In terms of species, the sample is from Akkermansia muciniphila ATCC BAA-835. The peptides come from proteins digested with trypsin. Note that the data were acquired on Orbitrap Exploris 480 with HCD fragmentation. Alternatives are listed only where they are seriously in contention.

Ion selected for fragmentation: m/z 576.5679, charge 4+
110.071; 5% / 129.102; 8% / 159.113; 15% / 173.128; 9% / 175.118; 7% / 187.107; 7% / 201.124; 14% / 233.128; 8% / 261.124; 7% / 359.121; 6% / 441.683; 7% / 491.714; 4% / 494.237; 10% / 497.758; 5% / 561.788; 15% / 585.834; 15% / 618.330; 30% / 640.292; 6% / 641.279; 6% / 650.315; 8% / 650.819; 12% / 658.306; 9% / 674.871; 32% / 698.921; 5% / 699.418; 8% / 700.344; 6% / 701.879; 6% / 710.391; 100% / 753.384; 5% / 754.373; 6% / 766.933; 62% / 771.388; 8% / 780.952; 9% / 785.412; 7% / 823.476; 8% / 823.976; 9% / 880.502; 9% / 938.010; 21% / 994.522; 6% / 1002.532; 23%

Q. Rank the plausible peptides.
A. LSVEDNLLAILQTRKDMTSR
Reliability: very high

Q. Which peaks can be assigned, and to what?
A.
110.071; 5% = ? / 129.102; 8% = ? / 159.113; 15% = internal SV-CO / 173.128; 9% = a2 / 175.118; 7% = y1 / 187.107; 7% = internal SV / 201.124; 14% = b2 / 233.128; 8% = ? / 261.124; 7% = ? / 359.121; 6% = internal EDN / 441.683; 7% = ? / 491.714; 4% = ? / 494.237; 10% = y4 / 497.758; 5% = y8^2+ / 561.788; 15% = y9^2+ / 585.834; 15% = ? / 618.330; 30% = y10^2+ / 640.292; 6% = b6-H2O / 641.279; 6% = b6-NH3 / 650.315; 8% = ? / 650.819; 12% = ? / 658.306; 9% = b6 / 674.871; 32% = y11^2+ / 698.921; 5% = ? / 699.418; 8% = ? / 700.344; 6% = ? / 701.879; 6% = y12-NH3^2+ / 710.391; 100% = y12^2+ / 753.384; 5% = b7-H2O / 754.373; 6% = ? / 766.933; 62% = y13^2+ / 771.388; 8% = b7 / 780.952; 9% = ? / 785.412; 7% = ? / 823.476; 8% = y14^2+ / 823.976; 9% = y14^2+ iso1 / 880.502; 9% = y15^2+ / 938.010; 21% = y16^2+ / 994.522; 6% = ? / 1002.532; 23% = y17^2+